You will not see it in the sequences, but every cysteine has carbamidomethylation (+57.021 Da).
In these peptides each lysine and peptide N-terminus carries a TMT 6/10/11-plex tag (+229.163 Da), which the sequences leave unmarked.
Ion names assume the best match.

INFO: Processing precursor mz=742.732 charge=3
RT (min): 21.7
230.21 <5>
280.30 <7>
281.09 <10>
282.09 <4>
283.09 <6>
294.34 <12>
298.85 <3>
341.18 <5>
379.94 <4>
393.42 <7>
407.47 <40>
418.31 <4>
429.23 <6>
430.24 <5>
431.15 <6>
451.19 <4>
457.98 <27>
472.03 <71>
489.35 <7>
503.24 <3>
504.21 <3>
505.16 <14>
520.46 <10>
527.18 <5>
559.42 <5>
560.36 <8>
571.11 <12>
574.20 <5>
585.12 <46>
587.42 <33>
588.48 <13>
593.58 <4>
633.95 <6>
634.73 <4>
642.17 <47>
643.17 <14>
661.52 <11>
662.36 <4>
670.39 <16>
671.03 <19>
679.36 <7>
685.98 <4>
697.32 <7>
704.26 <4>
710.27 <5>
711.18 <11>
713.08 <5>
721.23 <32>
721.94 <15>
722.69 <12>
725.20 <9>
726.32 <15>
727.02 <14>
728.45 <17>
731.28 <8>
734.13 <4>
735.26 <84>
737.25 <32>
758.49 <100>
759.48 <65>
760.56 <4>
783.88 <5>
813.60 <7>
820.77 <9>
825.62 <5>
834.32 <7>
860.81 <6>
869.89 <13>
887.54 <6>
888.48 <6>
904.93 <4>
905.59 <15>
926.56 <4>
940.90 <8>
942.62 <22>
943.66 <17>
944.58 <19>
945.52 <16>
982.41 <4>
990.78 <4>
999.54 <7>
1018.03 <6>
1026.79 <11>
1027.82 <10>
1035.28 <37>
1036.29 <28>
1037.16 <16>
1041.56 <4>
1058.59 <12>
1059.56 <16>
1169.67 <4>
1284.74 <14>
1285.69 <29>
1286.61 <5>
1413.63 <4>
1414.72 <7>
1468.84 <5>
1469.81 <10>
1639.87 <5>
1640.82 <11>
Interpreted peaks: {"418.31": "y(4)", "489.35": "y(5)", "560.36": "y(6)", "281.09": "y(6) 2+", "758.49": "y(8)", "379.94": "y(8) 2+", "887.54": "y(9)", "944.58": "y(10)", "1058.59": "y(11)", "1284.74": "y(13)", "1413.63": "y(14)", "1639.87": "y(16)", "820.77": "y(16) 2+", "587.42": "b(1)", "294.34": "b(1) 2+", "813.60": "b(3)", "407.47": "b(3) 2+", "942.62": "b(4)", "472.03": "b(4) 2+", "520.46": "b(5) 2+", "585.12": "b(6) 2+", "642.17": "b(7) 2+", "670.39": "b(8) 2+", "1468.84": "b(9)", "735.26": "b(9) 2+", "869.89": "b(12) 2+", "904.93": "b(13) 2+", "1026.79": "b(16) 2+", "926.56": "y(10)-H2O", "1041.56": "y(11)-NH3", "559.42": "a(1)", "661.52": "y(7) or b(8)-H2O 2+", "588.48": "b(1) M+1", "943.66": "b(4) M+1"}
Possible sequences:
1) KPEEPENGEPTAAATAR 0.99
Mods: only the fixed ones | Calculated mass: 2225.1694 Da | Explained intensity: 49% | Bonds covered: 12 of 16 | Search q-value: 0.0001 | Source protein: PWWP domain-containing protein 2B (PWWP2B, Q6NUJ5) | Measured neutral mass: 2225.174 Da

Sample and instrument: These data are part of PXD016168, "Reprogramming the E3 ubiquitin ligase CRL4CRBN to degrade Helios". The sample comes from Homo sapiens. Conditions of this sample: run type: fraction series; strain: Jurkat; material: cells; health: T-cell acute lymphoblastic leukemia cell line; time: 4 hours; tmt channels: vehicle (DMSO) x3, ALV1 1 µM, ALV2 1 µM; fraction: 8. Proteins were proteolysed with trypsin. How were the spectra acquired? On Orbitrap Fusion Lumos, using CID. Fragments were measured at unit resolution, so match them within 0.5 m/z.